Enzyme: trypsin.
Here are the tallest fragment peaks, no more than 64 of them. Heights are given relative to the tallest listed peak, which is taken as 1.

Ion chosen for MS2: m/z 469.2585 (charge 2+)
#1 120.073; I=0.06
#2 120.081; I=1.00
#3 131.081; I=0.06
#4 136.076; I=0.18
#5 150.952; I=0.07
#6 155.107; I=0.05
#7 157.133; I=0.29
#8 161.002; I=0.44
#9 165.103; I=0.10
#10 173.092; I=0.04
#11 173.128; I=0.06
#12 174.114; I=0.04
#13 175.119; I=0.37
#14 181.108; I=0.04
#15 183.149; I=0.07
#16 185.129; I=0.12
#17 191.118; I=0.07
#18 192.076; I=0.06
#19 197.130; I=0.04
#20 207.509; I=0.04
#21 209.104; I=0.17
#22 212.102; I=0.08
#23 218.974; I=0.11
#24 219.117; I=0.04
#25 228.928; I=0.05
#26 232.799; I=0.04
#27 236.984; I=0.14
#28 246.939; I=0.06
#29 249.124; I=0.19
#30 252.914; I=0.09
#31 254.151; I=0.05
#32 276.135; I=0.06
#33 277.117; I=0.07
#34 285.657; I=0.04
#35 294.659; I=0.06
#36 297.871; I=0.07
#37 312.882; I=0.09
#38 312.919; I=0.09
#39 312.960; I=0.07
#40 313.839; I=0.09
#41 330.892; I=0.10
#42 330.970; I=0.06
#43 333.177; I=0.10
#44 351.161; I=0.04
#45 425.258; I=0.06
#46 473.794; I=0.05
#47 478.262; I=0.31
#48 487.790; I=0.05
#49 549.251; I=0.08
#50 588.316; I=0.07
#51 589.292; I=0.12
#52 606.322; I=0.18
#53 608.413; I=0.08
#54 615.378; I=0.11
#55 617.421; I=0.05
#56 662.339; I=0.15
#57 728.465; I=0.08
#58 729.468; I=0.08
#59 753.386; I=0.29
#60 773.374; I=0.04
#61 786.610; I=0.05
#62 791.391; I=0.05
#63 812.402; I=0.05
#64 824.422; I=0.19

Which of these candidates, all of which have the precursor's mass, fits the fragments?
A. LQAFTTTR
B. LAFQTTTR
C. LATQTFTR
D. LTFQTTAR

Choice B (LAFQTTTR).

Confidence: 0.99
Assigned peaks: y1 (175.119), y4 (478.262), y5 (606.322), y6 (753.386), y7 (824.422), b2 (185.129), b6 (662.339), y5-H2O (588.316), y5-NH3 (589.292), y5-H2O 2+ (294.659), a2 (157.133), internal FQ (276.135), imm. F (120.081)